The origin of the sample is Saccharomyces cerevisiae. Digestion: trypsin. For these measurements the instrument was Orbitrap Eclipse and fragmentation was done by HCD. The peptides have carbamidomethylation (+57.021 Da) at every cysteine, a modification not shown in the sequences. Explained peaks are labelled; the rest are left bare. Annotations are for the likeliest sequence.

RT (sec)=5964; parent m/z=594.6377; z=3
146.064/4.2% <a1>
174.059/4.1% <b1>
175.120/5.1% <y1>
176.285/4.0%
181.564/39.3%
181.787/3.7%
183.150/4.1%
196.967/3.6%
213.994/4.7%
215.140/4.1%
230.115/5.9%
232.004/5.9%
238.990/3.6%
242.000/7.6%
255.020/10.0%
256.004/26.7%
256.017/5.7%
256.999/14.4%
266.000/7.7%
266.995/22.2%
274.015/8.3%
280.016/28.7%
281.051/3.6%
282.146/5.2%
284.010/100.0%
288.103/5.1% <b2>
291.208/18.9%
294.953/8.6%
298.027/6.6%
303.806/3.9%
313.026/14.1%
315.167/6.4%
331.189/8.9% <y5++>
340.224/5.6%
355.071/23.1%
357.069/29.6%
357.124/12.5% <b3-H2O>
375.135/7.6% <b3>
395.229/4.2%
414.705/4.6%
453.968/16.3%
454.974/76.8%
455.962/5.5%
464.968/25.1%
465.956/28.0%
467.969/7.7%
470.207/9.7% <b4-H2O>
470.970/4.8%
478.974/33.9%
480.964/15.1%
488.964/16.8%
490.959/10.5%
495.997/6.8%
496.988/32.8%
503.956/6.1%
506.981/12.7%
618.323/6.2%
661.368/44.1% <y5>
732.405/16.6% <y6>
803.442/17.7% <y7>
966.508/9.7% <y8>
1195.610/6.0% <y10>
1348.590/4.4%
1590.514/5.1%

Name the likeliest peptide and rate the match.
[Acetyl]-MNSLVTQYAAPLFER [0.99]

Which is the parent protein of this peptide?
Fatty acid elongase 2 (ELO2, P25358), residues 1 to 15.

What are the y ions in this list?
y1, y5, y6, y7, y8 and y10.

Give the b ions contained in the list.
b1, b2 and b3.

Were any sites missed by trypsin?
No missed sites.